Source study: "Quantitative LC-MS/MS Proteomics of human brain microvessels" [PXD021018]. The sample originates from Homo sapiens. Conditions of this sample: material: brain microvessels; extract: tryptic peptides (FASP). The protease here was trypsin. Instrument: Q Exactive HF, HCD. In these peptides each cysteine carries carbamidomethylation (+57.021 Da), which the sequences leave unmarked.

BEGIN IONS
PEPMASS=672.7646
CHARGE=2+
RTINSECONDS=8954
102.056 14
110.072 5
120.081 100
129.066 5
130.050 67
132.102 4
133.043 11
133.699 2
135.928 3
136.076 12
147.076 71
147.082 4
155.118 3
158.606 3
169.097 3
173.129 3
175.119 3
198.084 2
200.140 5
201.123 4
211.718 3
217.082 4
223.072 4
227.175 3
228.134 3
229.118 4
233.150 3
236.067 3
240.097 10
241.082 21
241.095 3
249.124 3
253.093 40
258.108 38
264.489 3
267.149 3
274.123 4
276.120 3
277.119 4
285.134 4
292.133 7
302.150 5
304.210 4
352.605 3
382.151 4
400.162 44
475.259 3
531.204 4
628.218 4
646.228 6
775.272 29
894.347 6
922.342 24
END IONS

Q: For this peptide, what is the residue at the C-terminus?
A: Glutamine (Q)

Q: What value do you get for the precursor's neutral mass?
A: 1343.515 Da; that is (m/z − 1.00728) times 2.

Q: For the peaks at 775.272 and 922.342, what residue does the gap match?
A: A residue mass of 147.068, that of phenylalanine (F), matches the observed gap of 147.070.

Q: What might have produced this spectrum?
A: DHFMDEFFEQ (very strong)

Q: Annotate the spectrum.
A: 102.056 is imm(E) | 110.072 is imm(H) | 120.081 is imm(F) | 129.066 is y1-H2O | 130.050 is y1-NH3 | 147.076 is y1 | 249.124 is internal EF-CO | 253.093 is b2 | 258.108 is y2-H2O | 276.120 is y2 | 277.119 is internal EF | 285.134 is internal HF | 382.151 is b3-H2O | 400.162 is b3 | 531.204 is b4 | 628.218 is b5-H2O | 646.228 is b5 | 775.272 is b6 | 894.347 is a7 | 922.342 is b7

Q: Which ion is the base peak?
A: Ion: imm(F). m/z: 120.081. Corresponds to the immonium ion of phenylalanine.

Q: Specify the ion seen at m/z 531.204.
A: The m/z 531.204 peak is b4, meaning the first 4 residues (DHFM), charge 1+.

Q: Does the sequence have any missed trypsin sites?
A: It has none.